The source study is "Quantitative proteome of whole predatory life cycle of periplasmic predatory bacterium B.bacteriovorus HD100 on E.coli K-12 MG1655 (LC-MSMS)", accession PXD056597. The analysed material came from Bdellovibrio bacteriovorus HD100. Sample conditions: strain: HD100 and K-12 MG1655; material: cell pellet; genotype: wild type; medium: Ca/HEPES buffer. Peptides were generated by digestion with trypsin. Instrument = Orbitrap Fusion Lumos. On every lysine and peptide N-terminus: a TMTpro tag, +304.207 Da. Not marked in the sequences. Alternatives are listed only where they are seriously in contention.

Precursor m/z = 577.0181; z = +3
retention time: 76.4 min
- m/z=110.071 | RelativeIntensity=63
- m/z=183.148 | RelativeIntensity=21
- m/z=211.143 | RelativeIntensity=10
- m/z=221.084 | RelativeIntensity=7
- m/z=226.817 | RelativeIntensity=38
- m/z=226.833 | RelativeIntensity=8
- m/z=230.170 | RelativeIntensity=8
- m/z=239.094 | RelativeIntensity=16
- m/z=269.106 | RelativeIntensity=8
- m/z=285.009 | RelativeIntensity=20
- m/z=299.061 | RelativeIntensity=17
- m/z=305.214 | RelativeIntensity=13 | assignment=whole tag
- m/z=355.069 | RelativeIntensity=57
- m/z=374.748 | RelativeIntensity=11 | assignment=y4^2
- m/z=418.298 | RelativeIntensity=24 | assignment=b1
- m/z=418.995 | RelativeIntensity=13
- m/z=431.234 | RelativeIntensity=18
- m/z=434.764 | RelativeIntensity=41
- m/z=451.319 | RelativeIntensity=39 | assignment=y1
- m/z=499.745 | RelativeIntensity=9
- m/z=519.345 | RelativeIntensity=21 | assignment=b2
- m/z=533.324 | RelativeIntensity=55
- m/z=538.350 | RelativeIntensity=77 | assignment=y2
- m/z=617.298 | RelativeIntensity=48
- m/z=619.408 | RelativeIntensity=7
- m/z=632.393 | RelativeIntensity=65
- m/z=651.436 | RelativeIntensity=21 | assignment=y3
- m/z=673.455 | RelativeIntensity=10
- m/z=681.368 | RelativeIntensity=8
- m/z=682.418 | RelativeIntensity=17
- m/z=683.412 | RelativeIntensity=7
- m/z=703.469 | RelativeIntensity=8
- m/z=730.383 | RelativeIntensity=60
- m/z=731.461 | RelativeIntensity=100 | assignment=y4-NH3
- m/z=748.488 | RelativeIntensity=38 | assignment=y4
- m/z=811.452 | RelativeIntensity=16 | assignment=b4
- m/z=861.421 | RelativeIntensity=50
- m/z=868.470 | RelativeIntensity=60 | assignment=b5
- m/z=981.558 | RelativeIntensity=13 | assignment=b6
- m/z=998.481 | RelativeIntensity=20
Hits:
1. LTYEGLPLSK 99%
Modifications: only the fixed ones | Formula: C68[13C]14H135N13[15N]4O22 | Error: +0.3 ppm | Share of listed intensity explained: 38% | Backbone bonds with an ion: 8 of 9 | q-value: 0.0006 | Protein match: phosphoribosylaminoimidazolesuccinocarboxamide synthase (Bd3007, Q6MIY7) | Taxon: Bdellovibrio bacteriovorus | Precursor neutral mass: 1728.032 Da | Order not fixed by the main ion series: Y3-E4
Probably mixed in: LDVVHMLGEAGGAR [z=3] - y5 431.234, b2 533.324, y7 617.298, b3 632.393, y8 730.383, y9 861.421, y10 998.481